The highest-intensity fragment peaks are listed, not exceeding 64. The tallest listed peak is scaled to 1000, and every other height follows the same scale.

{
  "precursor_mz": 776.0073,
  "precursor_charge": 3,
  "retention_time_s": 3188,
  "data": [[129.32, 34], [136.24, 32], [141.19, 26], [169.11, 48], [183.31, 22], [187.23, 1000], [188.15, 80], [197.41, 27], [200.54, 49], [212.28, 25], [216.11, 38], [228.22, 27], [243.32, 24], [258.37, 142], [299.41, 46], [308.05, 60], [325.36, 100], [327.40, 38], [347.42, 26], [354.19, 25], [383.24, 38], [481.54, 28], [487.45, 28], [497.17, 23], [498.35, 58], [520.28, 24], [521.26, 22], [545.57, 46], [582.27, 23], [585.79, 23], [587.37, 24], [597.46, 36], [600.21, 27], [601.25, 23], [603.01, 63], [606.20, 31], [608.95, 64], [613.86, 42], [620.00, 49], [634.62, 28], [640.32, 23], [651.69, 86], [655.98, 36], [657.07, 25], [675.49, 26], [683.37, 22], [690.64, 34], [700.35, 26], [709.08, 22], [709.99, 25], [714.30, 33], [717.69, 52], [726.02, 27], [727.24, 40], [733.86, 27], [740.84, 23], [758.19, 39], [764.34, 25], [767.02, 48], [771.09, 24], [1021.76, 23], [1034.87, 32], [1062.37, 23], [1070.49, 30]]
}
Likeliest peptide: NPLGDDDAS[+79.9663]ATASKTETSQVAPA (very low) / NPLGDDDASATASKTETS[+79.9663]QVAPA (very low) / NPLGDDDASATAS[+79.9663]KTETSQVAPA (very low) / NPLGDDDASAT[+79.9663]ASKTETSQVAPA (very low)
The site of the modification is ambiguous.
Observed mass: 2325.000 Da
Peak labels under the best match:
y2+ 187.23
b2+ 212.28
y3+ 258.37
b3+ 325.36
b21-H3PO4++ 1021.76

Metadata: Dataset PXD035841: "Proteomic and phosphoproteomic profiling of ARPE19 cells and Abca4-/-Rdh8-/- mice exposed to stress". Species in the dataset: Homo sapiens and Mus musculus. Conditions of this sample: genotype: Abca4-/-Rdh8-/- double knockout; material: retina. Proteins were cut into peptides with trypsin. Fragment spectra were generated by HCD and measured on Orbitrap Fusion Lumos. Low-resolution MS/MS; allow 0.5 m/z on fragment masses.